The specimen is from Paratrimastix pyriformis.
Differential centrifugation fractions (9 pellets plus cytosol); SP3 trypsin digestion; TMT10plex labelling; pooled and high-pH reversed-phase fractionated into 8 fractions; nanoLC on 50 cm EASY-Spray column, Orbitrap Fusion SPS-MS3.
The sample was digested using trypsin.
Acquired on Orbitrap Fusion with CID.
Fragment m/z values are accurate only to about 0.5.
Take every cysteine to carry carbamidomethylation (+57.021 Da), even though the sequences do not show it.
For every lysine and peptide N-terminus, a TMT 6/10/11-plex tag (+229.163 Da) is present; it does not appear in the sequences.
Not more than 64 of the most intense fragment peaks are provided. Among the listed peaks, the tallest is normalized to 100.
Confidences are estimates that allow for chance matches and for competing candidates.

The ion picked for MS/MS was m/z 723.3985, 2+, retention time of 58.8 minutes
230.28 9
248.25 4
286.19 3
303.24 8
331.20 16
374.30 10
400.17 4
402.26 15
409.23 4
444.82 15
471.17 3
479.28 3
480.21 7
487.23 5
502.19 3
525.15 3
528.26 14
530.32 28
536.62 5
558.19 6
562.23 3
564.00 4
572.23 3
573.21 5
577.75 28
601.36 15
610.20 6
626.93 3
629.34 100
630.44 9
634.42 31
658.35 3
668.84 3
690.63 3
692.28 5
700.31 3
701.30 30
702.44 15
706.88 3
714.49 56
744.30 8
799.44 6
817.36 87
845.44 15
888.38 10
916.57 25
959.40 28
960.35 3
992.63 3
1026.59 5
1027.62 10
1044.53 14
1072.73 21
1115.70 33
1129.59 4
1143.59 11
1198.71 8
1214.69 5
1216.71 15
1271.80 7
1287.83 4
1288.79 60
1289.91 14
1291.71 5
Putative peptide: TAQATDAAIAAGR
Reliability: very high
Precursor mass error: -0.9 ppm
Share of listed intensity explained: 60%
Bond coverage: 11 of 12
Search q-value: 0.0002
From protein: Uncharacterized protein (PAPYR_4075, A0ABQ8UR23)
Residues: 261-273
Measured neutral mass: 1444.782 Da
Order taken from the database: I9-A10
Identified fragments: 286.19 -> y(3)-NH3; 303.24 -> a(1) or y(3); 331.20 -> b(1); 374.30 -> a(2) or y(4); 402.26 -> b(2); 487.23 -> y(5); 530.32 -> b(3); 601.36 -> b(4); 629.34 -> y(7); 630.44 -> y(7) isotope; 702.44 -> b(5); 714.49 -> precursor-H2O²⁺; 744.30 -> y(8); 799.44 -> b(6)-H2O; 817.36 -> b(6); 845.44 -> y(9); 888.38 -> b(7); 916.57 -> y(10); 959.40 -> b(8); 960.35 -> b(8) isotope; 1026.59 -> y(11)-H2O; 1044.53 -> y(11); 1115.70 -> y(12); 1143.59 -> b(10); 1214.69 -> b(11); 1271.80 -> b(12)